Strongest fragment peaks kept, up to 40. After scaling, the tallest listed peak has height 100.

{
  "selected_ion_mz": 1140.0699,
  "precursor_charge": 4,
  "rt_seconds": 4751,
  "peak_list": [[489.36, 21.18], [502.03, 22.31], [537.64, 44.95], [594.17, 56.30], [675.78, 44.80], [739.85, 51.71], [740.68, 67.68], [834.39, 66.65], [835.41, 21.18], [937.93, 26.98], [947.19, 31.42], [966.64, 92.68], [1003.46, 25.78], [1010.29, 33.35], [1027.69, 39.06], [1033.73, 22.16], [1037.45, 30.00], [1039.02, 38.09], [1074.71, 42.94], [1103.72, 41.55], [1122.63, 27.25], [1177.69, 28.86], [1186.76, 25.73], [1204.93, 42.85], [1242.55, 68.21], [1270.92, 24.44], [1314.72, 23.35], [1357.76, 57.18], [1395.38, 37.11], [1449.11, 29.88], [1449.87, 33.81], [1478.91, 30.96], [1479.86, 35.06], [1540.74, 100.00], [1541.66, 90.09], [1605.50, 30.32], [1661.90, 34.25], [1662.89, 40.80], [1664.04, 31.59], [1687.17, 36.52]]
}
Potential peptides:
  [TMT6plex]-RFEIINAIYEPTEEEC[Carbamidomethyl]EWK[TMT6plex]PDEEDEISEELK[TMT6plex] | probable, 90%
Modified residues: a TMT 6/10/11-plex tag on the N-terminus, carbamidomethylation on C16, a TMT 6/10/11-plex tag on K19 and a TMT 6/10/11-plex tag on K31
Chemical formula: C193[13C]12H313N42[15N]3O69S
Theoretical neutral mass: 4556.2401 Da
Explained intensity: 37%
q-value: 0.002
Protein: Nucleosome assembly protein 1-like 1 (NAP1L1, P55209)
Position in protein: 117-147
Taxon: Homo sapiens
Observed mass: 4556.250 Da
Identified fragments:
- 489.36: y2
- 834.39: y5
- 1449.87: y10
- 1661.90: y12
- 1010.29: y13^2+
- 502.03: b6^2+
- 537.64: b7^2+
- 1186.76: b8
- 594.17: b8^2+
- 675.78: b9^2+
- 1478.91: b10
- 739.85: b10^2+
- 1449.11: b19^2+
- 1270.92: b27^3+
- 835.41: y5 isotope
- 1479.86: b10 isotope
- 1662.89: y12 isotope

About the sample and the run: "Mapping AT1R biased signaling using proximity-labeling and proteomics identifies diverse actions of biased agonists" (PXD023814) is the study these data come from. Source organism: Homo sapiens. The sample: material: cells (streptavidin-enriched proximity-labeled proteins); genotype: doxycycline-inducible AT1R-APEX overexpression; extract: biotin-streptavidin enrichment; method: TMT multiplexed labeling, Orbitrap. Digest: trypsin. Tandem mass spectra were obtained by CID. The fragment scans are low resolution (about ±0.5 m/z).